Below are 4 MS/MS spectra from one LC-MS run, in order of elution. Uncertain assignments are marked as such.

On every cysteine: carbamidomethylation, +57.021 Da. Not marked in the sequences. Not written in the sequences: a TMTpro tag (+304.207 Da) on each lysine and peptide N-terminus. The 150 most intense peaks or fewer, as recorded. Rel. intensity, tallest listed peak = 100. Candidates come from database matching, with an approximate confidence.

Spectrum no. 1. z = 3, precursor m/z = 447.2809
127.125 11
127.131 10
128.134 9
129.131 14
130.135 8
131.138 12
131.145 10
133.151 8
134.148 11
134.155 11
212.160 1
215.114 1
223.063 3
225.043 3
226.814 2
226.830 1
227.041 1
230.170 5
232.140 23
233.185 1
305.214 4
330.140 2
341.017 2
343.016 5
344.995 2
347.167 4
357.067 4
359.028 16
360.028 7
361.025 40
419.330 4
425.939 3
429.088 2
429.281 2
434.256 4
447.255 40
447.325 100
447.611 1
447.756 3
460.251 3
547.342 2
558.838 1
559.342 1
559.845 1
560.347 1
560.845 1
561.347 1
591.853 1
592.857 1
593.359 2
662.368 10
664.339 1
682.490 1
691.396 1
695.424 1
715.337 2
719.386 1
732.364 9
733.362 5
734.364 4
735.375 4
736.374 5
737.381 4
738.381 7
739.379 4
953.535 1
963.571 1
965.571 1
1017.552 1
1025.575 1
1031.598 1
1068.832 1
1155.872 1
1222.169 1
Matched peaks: no assignments
Peptide matches: unidentified

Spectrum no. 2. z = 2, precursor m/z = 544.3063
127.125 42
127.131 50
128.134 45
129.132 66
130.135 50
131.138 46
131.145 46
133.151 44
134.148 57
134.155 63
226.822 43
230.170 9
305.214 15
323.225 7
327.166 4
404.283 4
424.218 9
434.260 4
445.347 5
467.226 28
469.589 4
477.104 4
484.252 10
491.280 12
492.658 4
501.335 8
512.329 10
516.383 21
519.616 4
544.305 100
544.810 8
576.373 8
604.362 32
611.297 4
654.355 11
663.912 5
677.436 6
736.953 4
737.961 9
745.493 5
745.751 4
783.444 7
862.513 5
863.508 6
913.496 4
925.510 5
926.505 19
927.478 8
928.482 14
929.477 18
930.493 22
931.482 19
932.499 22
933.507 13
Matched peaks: 484.252 = y(4)+, 654.355 = y(6)+, 434.260 = b(1)+, 491.280 = b(2)+, 604.362 = b(3)+, 913.496 = b(6)+, 467.226 = y(4)-NH3+, 576.373 = a(3)+, 544.305 = parent++, 305.214 = whole tag, 127.125 = reporter, 127.131 = reporter, 128.134 = reporter, 129.132 = reporter, 130.135 = reporter, 131.138 = reporter, 131.145 = reporter, 133.151 = reporter, 134.148 = reporter, 134.155 = reporter, 544.810 = parent++ iso1
Peptide matches: {"EGLPPDR": 0.30, "none of these": 0.70}

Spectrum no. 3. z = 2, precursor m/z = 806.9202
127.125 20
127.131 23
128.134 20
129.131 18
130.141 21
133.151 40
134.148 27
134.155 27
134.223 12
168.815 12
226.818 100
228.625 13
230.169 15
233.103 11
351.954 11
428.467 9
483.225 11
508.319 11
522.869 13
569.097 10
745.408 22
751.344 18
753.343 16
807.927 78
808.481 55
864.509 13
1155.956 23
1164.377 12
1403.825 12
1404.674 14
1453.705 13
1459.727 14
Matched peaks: no assignments
Peptide matches: unassigned

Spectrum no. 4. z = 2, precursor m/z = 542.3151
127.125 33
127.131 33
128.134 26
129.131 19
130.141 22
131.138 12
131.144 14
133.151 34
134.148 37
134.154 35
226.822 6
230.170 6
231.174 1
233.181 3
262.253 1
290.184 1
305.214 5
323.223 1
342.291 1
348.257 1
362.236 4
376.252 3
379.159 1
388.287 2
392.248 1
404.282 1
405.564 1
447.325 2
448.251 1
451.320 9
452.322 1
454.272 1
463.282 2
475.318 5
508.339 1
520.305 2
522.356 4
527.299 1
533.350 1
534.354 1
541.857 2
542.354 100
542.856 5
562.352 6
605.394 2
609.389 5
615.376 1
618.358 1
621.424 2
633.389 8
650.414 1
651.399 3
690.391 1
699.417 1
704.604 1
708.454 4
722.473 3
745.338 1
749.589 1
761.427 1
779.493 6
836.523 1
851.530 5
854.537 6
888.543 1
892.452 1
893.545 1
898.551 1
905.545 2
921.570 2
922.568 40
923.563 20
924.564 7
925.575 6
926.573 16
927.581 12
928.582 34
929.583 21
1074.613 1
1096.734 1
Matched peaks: no assignments
Peptide matches: unidentified

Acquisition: Organism of origin: Bdellovibrio bacteriovorus HD100. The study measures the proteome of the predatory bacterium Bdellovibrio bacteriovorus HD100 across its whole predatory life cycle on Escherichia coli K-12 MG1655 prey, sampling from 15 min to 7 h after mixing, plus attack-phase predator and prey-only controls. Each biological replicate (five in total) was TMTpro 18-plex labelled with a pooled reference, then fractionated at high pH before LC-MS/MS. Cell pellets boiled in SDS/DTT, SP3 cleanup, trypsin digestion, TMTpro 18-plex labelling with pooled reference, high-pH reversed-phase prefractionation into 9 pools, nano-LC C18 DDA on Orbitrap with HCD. The sample: strain: HD100 and K-12 MG1655; material: cell pellet; genotype: wild type; medium: Ca/HEPES buffer. Digestion of the proteins employed trypsin. The data come from Orbitrap Fusion Lumos.